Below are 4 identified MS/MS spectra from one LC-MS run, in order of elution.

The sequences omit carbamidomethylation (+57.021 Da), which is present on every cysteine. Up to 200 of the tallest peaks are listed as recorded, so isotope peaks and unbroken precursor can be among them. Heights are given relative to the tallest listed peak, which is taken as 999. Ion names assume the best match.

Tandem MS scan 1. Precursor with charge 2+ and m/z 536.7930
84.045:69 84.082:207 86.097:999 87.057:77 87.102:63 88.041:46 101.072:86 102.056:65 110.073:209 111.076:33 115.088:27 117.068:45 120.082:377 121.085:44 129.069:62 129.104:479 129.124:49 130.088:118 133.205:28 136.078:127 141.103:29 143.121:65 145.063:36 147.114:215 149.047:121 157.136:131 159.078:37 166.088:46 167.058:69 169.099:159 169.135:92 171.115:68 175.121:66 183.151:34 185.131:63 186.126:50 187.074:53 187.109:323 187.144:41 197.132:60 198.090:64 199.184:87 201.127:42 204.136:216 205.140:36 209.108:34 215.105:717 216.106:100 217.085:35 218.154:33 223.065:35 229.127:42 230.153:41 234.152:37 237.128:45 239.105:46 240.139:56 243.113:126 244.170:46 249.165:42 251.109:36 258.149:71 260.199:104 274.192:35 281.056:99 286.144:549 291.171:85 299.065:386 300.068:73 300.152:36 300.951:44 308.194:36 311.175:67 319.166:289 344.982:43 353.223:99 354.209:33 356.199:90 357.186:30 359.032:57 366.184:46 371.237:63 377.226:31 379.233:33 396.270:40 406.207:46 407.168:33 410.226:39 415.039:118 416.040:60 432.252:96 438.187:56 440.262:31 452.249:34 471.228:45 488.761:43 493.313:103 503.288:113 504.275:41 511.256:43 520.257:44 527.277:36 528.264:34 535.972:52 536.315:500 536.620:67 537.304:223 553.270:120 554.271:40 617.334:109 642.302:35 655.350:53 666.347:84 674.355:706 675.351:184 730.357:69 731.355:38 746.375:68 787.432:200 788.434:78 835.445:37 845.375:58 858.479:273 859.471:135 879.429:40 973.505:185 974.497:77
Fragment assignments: 147.114 = y1 +K, 204.136 = y2 +G, 319.166 = y3 +D, 432.252 = y4 +I, 503.288 = y5 +A, 617.334 = y6 +N, 674.355 = y7 +G, 787.432 = y8 +L, 858.479 = y9 +A, 973.505 = y10 +D, 215.105 = b2 +VD, 286.144 = b3 +A, 129.104 = y1-H2O, 130.088 = y1-NH3, 186.126 = y2-H2O, 553.270 = b6-NH3, 187.109 = a2, 258.149 = a3, 143.121 = int. LG-CO, 157.136 = int. AL-CO, 159.078 = int. DA-CO, 171.115 = int. LG, 185.131 = int. AL, 187.074 = int. DA, 243.113 = int. GNA, 356.199 = int. ALGN, 84.082 = K-NH3 immonium, 86.097 = L/I immonium, 87.057 = N immonium, 88.041 = D immonium, 87.102 = L/I immonium iso1, 205.140 = y2 iso1, 216.106 = b2 iso1, 554.271 = b6-NH3 iso1, 788.434 = y8 iso1
Putative peptide: VDALGNAIDGK 99%
Theoretical neutral mass: 1071.5560 Da
Backbone bonds with an ion: 10 of 10
Termini: one end was not made by the enzyme

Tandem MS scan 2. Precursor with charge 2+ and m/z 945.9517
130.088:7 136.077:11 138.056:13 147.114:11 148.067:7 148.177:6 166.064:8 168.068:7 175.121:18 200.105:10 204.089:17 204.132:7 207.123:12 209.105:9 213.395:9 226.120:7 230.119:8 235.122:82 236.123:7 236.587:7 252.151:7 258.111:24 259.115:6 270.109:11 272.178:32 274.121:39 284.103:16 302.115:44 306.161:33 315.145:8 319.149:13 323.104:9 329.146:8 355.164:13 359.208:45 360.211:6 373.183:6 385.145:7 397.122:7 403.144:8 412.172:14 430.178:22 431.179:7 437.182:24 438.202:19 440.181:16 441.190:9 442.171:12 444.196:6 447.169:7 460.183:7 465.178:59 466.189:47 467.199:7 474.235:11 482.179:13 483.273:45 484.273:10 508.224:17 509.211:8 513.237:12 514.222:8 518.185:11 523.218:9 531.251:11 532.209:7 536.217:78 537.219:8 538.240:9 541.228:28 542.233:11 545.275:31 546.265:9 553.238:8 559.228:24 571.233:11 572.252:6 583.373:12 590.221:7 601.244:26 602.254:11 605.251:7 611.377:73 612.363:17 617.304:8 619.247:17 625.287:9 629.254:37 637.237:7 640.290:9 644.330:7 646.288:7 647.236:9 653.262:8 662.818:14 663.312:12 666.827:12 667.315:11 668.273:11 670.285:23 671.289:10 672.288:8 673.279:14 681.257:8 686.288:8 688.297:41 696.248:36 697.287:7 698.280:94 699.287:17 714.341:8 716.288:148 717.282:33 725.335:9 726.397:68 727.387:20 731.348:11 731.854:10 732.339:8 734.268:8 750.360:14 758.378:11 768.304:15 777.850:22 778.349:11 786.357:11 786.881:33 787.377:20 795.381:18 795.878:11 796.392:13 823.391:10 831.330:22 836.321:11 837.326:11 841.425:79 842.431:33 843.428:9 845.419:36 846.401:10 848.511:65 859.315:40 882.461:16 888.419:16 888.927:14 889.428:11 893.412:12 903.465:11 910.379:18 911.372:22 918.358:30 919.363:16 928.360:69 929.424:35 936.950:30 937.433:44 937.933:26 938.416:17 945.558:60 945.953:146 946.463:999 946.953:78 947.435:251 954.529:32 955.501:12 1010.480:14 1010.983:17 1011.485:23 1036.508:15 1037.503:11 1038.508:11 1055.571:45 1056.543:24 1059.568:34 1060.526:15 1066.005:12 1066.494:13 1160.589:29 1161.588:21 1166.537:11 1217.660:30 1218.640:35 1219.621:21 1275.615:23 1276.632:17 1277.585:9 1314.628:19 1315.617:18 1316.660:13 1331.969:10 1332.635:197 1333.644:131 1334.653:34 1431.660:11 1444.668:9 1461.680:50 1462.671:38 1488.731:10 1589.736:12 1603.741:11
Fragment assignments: 175.121 = y1 +R, 483.273 = y4 +PNP, 726.397 = y6 +DK, 841.425 = y7 +N[+0.9840], 1275.615 = y11, 1332.635 = y12 +G, 666.827 = y12^2, 1461.680 = y13 +E, 731.348 = y13^2, 1589.736 = y14 +Q, 795.381 = y14^2, 888.419 = y15^2 +W, 302.115 = b2 +DW, 430.178 = b3 +Q, 836.321 = b7, 823.391 = y7-H2O, 1314.628 = y12-H2O, 1444.668 = y13-NH3, 786.881 = y14-NH3^2, 284.103 = b2-H2O, 274.121 = a2, 937.433 = precursor-NH3^2, 136.077 = Y immonium, 431.179 = b3 iso1, 484.273 = y4 iso1, 731.854 = y13^2 iso1, 787.377 = y14-NH3^2 iso1, 795.878 = y14^2 iso1, 837.326 = b7 iso1, 842.431 = y7 iso1, 843.428 = y7 iso2, 888.927 = y15^2 iso1, 889.428 = y15^2 iso2, 937.933 = precursor-NH3^2 iso1, 1333.644 = y12 iso1, 1334.653 = y12 iso2
Putative peptide: DWQEGGYTIN[+0.9840]DKPNPR 99%
Theoretical neutral mass: 1889.8544 Da
Backbone bonds with an ion: 10 of 15

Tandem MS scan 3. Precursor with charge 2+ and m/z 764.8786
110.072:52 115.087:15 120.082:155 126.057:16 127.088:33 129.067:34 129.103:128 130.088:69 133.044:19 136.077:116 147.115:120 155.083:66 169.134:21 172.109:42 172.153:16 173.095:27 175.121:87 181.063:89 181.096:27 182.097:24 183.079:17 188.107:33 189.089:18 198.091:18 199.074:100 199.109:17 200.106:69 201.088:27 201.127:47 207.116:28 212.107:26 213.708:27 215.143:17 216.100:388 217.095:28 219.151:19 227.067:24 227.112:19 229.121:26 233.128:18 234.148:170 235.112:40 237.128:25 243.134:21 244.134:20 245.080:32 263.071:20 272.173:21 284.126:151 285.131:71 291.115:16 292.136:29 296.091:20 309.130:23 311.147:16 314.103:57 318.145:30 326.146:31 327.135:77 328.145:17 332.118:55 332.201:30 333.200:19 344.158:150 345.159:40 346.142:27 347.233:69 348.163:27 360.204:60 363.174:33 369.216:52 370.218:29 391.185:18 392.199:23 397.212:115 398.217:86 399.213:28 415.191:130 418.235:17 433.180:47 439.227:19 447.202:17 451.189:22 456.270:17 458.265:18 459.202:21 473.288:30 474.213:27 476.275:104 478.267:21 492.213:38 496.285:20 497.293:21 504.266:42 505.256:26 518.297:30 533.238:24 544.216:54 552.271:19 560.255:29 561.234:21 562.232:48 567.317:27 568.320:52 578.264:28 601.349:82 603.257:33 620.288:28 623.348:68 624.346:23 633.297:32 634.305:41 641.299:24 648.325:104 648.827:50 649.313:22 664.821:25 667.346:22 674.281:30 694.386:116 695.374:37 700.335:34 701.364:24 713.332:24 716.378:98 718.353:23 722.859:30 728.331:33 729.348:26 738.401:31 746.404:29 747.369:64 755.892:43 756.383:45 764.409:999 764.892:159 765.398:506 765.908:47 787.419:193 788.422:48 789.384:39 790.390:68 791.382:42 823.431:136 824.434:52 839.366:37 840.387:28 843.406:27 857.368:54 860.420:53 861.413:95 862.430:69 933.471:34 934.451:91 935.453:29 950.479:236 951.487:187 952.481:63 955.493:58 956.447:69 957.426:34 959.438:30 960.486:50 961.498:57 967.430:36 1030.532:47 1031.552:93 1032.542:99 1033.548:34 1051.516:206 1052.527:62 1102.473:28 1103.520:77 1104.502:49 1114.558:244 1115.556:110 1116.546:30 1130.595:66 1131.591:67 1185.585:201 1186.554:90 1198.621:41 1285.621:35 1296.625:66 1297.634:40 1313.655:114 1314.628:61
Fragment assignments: 147.115 = y1 +K, 234.148 = y2 +S, 347.233 = y3 +I, 476.275 = y4 +E, 623.348 = y5 +F, 694.386 = y6 +A, 823.431 = y7 +E, 1114.558 = y9 +YQ, 1185.585 = y10 +A, 1313.655 = y11 +Q, 216.100 = b2 +SQ, 344.158 = b3 +Q, 578.264 = b5 +AY, 129.103 = y1-H2O, 130.088 = y1-NH3, 458.265 = y4-H2O, 933.471 = y8-H2O, 1296.625 = y11-NH3, 648.325 = y11-H2O^2, 198.091 = b2-H2O, 199.074 = b2-NH3, 326.146 = b3-H2O, 327.135 = b3-NH3, 560.255 = b5-H2O, 561.234 = b5-NH3, 188.107 = a2, 348.163 = int. EAF, 363.174 = int. QAY, 492.213 = int. AYQE, 120.082 = F immonium, 136.077 = Y immonium, 345.159 = b3 iso1, 624.346 = y5 iso1, 648.827 = y11-H2O^2 iso1, 824.434 = y7 iso1, 1115.556 = y9 iso1, 1297.634 = y11-NH3 iso1
Putative peptide: SQQAYQEAFEISK 99%
Theoretical neutral mass: 1527.7205 Da
Backbone bonds with an ion: 11 of 12
Termini: one end was not made by the enzyme

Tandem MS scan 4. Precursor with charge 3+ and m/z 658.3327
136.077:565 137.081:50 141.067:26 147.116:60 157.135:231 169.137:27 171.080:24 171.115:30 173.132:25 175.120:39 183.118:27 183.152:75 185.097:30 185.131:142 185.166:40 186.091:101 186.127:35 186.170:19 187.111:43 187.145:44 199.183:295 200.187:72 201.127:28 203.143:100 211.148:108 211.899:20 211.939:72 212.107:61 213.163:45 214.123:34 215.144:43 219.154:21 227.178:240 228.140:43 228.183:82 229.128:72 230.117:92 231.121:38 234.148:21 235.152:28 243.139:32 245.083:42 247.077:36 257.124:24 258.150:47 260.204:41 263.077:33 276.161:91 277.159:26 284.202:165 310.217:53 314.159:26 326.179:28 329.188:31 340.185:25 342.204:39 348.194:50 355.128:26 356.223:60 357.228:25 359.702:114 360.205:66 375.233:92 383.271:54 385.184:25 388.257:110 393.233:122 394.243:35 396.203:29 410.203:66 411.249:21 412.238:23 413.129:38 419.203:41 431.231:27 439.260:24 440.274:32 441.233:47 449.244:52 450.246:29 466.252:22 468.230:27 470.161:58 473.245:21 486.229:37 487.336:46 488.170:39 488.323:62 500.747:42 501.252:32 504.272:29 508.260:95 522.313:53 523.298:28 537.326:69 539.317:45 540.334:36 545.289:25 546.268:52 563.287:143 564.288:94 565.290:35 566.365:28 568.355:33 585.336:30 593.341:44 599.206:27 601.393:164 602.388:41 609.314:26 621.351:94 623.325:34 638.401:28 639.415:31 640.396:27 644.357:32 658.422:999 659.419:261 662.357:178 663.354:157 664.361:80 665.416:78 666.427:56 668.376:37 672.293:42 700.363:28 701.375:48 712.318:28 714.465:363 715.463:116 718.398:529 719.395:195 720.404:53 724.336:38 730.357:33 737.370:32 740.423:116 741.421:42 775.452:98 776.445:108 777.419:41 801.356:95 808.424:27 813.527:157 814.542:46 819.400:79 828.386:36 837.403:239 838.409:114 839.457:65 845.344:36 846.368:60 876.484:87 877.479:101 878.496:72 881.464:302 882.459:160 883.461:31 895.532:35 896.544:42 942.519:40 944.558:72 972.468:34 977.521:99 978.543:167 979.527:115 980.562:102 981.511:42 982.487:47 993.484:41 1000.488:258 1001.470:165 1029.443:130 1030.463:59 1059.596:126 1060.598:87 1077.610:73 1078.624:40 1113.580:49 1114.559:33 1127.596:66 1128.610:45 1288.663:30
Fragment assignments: 175.120 = y1 +R, 393.233 = y3 +FA, 508.260 = y4 +D, 621.351 = y5 +L, 718.398 = y6 +P, 359.702 = y6^2, 881.464 = y7 +Y, 441.233 = y7^2, 1127.596 = y9 +FV, 186.091 = b3 +GGA, 257.124 = b4 +A, 385.184 = b6 +GA, 486.229 = b7 +T, 846.368 = b10 +SLC, 229.128 = y2-NH3, 701.375 = y6-NH3, 468.230 = b7-H2O, 828.386 = b10-H2O, 230.117 = int. GAT, 473.245 = int. PLDF, 136.077 = Y immonium, 137.081 = Y immonium iso1, 360.205 = y6^2 iso1, 719.395 = y6 iso1, 720.404 = y6 iso2
Putative peptide: GGAAGATSLCFVYPLDFAR 85%
Theoretical neutral mass: 1971.9513 Da
Backbone bonds with an ion: 11 of 18
Termini: one end was not made by the enzyme

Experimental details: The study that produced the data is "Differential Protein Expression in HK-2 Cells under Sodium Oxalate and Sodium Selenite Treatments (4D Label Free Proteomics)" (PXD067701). Sample origin: Homo sapiens. Conditions of this sample: strain: HK-2; material: cells; treatment: sodium oxalate. Cleavage enzyme: trypsin. Instrument used: Q Exactive. Fragmentation used: HCD.